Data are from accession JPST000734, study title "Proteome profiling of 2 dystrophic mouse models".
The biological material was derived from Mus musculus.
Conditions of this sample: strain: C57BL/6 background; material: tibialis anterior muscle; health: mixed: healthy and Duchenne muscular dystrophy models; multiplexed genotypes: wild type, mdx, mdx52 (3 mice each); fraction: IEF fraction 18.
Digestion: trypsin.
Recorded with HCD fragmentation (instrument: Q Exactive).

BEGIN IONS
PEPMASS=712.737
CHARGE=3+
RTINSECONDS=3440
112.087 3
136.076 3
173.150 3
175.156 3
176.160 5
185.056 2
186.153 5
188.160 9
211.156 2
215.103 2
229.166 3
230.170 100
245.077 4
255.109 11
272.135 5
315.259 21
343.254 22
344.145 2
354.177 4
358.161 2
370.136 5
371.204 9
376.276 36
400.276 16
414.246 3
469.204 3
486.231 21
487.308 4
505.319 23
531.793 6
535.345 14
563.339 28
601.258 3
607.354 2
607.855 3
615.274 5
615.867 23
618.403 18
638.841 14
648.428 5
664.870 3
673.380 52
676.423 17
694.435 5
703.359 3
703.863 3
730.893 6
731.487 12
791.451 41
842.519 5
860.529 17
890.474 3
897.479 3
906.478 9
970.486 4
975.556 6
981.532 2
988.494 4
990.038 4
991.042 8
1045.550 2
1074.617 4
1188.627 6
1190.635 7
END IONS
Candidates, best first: {"[+229.1629]-IGYLN[+0.9840]DRVDELLEK[+229.1629]": "99%"}
Mods: a TMT 6/10/11-plex tag on the N-terminus, deamidation on N5 and a TMT 6/10/11-plex tag on K14; Molecular formula: C90[13C]8H160N20[15N]2O30; Calculated mass: 2135.1880 Da; Matched intensity: 84%; Backbone bonds with an ion: 13 of 13; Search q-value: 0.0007; Protein match: Cytosolic 5'-nucleotidase 3A (Nt5c3a, Q9D020); Location: 292-305; Taxon: Mus musculus; Neutral mass: 2135.189 Da
Peak labels: 376.276 y1, 505.319 y2, 618.403 y3, 731.487 y4, 860.529 y5, 975.556 y6, 1074.617 y7, 615.867 y8^2+, 673.380 y9^2+, 730.893 y10^2+, 897.479 y13^2+, 343.254 b1, 400.276 b2, 563.339 b3, 676.423 b4, 791.451 b5, 906.478 b6, 531.793 b7^2+, 638.841 b9^2+, 703.359 b10^2+, 487.308 y2-18, 842.519 y5-18, 607.354 y8-17^2+, 664.870 y9-17^2+, 1045.550 b7-17, 315.259 a1, 535.345 a3, 648.428 a4, 215.103 internal VD, 245.077 internal DE, 272.135 internal DR, 344.145 internal LN[+0.9840]D, 358.161 internal DEL, 371.204 internal DRV, 486.231 internal N[+0.9840]DRV, 112.087 imm. R-17, 136.076 imm. Y, 230.170 intact tag, 607.855 y8-17^2+ isotope, 703.863 b10^2+ isotope